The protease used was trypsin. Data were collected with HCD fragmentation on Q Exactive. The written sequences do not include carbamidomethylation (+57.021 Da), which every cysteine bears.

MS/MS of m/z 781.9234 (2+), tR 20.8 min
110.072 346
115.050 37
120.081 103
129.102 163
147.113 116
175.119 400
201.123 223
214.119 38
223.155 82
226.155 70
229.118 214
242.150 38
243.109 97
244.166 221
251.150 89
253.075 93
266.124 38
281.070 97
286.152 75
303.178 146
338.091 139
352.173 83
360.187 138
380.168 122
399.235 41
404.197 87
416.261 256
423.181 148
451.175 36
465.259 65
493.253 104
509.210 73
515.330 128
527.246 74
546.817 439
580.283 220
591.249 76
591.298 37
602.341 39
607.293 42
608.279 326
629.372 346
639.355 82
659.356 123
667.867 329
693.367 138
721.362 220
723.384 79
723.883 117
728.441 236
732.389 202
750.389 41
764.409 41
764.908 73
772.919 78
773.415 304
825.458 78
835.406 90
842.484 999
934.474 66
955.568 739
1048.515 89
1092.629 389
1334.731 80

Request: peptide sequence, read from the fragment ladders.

A precursor at m/z 781.9234 with charge 2+ means a neutral mass of 1561.832 Da.

y series (read from the C-terminus; start 19.018, water plus a proton):
y1 175.119: +156.101 = R
y2 303.178: +128.059 = Q
y3 416.261: +113.083 = L/I
y4 515.330: +99.069 = V
y5 629.372: +114.042 = N
y6 728.441: +99.069 = V
y7 842.484: +114.043 = N
y8 955.568: +113.084 = L/I
y9 1092.629: +137.061 = H
y? 1334.731: +242.102 = a gap that fits N + Q (order open)
Remaining mass between the last y ion and MH+: 228.11 = a gap that fits D + L/I, or E + V, or M + P (order open)

For the b series, read from the N-terminus and start from a proton (1.007):
b2 229.118: +228.111 = a gap that fits D + L/I, or E + V, or M + P (order open)
b? 608.279: +379.161 = a gap, not read here
b? 721.362: +113.083 = L/I
b? 835.406: +114.044 = N
b? 934.474: +99.068 = V
b? 1048.515: +114.041 = N

The steps fix [228.111][242.102]HLNVNVLQR, where a mass stands for residues that they leave open. Any L could be I.

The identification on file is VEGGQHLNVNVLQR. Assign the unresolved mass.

- VE: calculated 228.111, observed 228.111
- GGQ: calculated 242.102, observed 242.102
Calculated mass 1561.832 Da; observed 1561.832 Da.

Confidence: 0.99
Peak labels:
y1 175.119
y2 303.178
y3 416.261
y4 515.330
y5 629.372
y6 728.441
y7 842.484
y8 955.568
y9 1092.629
y9++ 546.817
y11++ 639.355
y12 1334.731
y12++ 667.867
y13++ 732.389
b2 229.118
b6 608.279
b7 721.362
b8 835.406
b9 934.474
b10 1048.515
y2-NH3 286.152
y3-NH3 399.235
y7-NH3 825.458
y12-NH3++ 659.356
y13-H2O++ 723.384
y13-NH3++ 723.883
b6-NH3 591.249
a2 201.123
a6 580.283
a7 693.367
precursor-H2O++ 772.919
precursor-NH3++ 773.415
int(GG) 115.050
int(NV) 214.119
int(HL-CO) 223.155
int(LQ) 242.150
int(GGQ) 243.109
int(HL) 251.150
int(QH) 266.124
int(GGQH) 380.168
int(QHLN) 493.253
Imm-H 110.072